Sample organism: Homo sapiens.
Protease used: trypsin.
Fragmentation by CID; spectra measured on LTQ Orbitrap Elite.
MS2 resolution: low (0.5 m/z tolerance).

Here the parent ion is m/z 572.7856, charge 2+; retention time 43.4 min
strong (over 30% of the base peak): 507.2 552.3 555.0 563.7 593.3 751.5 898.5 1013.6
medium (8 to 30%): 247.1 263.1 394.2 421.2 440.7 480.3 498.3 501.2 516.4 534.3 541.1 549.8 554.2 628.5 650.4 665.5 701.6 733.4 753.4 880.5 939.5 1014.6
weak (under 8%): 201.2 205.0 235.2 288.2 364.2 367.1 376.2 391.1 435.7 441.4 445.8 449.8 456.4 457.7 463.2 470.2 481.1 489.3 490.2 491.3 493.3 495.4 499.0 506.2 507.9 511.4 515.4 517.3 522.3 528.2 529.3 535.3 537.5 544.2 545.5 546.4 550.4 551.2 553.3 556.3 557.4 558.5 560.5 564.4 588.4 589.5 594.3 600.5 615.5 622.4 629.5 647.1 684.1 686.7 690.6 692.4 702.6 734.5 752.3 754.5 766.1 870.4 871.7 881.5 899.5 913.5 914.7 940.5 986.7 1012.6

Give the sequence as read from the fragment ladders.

The 2+ precursor ion, m/z 572.7856, has neutral mass 1143.557 Da.

y series read C-terminus first; origin at water plus a proton (19.018):
y2 247.1: +228.1 = possibly D + L/I, or E + V, or M + P, or N + N (order not shown)
y3 394.2: +147.1 = F
y4 495.4: +101.2 = T
y5 552.3: +56.9 = G
y6 665.5: +113.2 = L/I
MH+ minus the last y ion: 479.1 = a gap that this step does not resolve

Reading the b ions from the N-terminus, with a proton (1.007) as the start:
b? 367.1: +366.1 = a gap that this step does not resolve
b? 480.3: +113.2 = L/I
b? 593.3: +113.0 = L/I
b? 650.4: +57.1 = G
b? 751.5: +101.1 = T
b? 898.5: +147.0 = F
b? 1013.6: +115.1 = D
Whole peptide (MH+, less water) minus the last b ion: 113.0 = L/I

Combined: (366.1 Da)LLGTFDL. These steps give only the mass of each gap. L = Leu or Ile.

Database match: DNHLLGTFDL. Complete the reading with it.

366.1 Da is DNH, whose residues add up to 366.129.
Total: 1143.556 Da calculated, 1143.557 Da from the precursor.

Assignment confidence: almost certain, 99%
Peak labels: 247.1 -> y2, 367.1 -> b3, 394.2 -> y3, 463.2 -> b4-NH3, 480.3 -> b4, 481.1 -> b4 isotope, 495.4 -> y4, 507.2 -> b9²⁺, 534.3 -> y5-H2O, 535.3 -> y5-H2O isotope, 552.3 -> y5, 553.3 -> y5 isotope, 563.7 -> p-H2O²⁺, 593.3 -> b5, 594.3 -> b5 isotope, 650.4 -> b6, 665.5 -> y6, 733.4 -> b7-H2O, 734.5 -> b7-H2O isotope, 751.5 -> b7, 752.3 -> b7 isotope, 880.5 -> b8-H2O, 898.5 -> b8, 899.5 -> b8 isotope, 1013.6 -> b9, 1014.6 -> b9 isotope